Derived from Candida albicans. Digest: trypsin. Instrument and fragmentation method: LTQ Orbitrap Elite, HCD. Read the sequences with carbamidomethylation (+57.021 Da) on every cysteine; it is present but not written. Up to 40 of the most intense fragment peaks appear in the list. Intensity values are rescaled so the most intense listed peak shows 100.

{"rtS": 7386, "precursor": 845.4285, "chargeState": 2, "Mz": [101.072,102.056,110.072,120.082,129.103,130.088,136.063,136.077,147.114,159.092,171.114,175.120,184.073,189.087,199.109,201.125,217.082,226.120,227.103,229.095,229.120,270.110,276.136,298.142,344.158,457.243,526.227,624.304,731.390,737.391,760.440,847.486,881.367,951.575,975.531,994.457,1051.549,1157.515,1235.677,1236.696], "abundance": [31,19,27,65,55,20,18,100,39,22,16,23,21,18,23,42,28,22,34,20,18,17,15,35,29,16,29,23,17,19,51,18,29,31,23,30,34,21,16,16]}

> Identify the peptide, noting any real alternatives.
- NNPEAISNILTNFDK, 99%

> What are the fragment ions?
147.114 [y1]; 624.304 [y5]; 737.391 [y6]; 1051.549 [y9]; 1235.677 [y11]; 731.390 [y13++]; 229.095 [b2]; 526.227 [b5]; 129.103 [y1-H2O]; 130.088 [y1-NH3]; 298.142 [int. PEA]; 102.056 [immonium E]; 120.082 [immonium F]

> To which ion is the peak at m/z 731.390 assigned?
m/z: 731.390 | Ion: y13++ | Description: the last 13 residues (PEAISNILTNFDK), charge 2+

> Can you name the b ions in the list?
b2 and b5.

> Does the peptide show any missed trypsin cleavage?
Zero.